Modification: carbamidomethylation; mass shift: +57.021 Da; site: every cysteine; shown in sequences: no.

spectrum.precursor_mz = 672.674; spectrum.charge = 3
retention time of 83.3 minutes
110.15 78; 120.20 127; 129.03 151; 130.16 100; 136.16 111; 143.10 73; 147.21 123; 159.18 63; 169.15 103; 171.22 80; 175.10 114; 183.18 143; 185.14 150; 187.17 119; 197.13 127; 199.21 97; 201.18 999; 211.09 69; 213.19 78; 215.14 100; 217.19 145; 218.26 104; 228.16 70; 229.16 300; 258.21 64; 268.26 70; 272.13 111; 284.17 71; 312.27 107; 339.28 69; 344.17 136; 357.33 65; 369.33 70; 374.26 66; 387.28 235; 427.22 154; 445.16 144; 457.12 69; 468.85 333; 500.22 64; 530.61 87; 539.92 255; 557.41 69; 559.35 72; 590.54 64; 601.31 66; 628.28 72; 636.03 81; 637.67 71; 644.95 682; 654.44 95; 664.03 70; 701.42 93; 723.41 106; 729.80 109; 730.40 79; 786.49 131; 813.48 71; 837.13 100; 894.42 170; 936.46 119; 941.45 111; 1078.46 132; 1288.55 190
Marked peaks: 147.21 = y1 +K; 159.18 = y3^2+ +VA; 374.26 = y4 +G; 723.41 = y7 +GYE; 941.45 = y8 +W(diox); 1078.46 = y9 +H; 539.92 = y9^2+; 1288.55 = y11 +PI; 644.95 = y11^2+; 701.42 = y12^2+ +I; 729.80 = y13^2+ +G; 786.49 = y14^2+ +I; 837.13 = y15^2+ +T; 894.42 = y16^2+ +D; 229.16 = b2 +DI; 344.17 = b3 +D; 445.16 = b4 +T; 129.03 = y1-H2O; 636.03 = y11-H2O^2+; 211.09 = b2-H2O; 427.22 = b4-H2O; 201.18 = a2; 110.15 = imm(H); 136.16 = imm(Y)
Proposed peptide: DIDTIGIPIHW(diox)GYEGVAK [probable]
Mods: dioxidation on W11
Molecular formula: C92H138N22O29
Theoretical neutral mass: 2015.0000 Da
Explained intensity: 53%
Bond coverage: 12 of 17
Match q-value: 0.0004
Observed mass: 2015.000 Da
Order not fixed by the main ion series: D1-I2, P8-I9, G12-E14, V16-A17

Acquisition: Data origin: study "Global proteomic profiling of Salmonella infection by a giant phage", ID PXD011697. The sample was obtained from Salmonella phage SPN3US. Sample details: material: cells; medium: M9CA medium with glucose. The digest was prepared with trypsin. Mass spectrometer used: Orbitrap Fusion Lumos. Fragment tolerance: 0.5 m/z.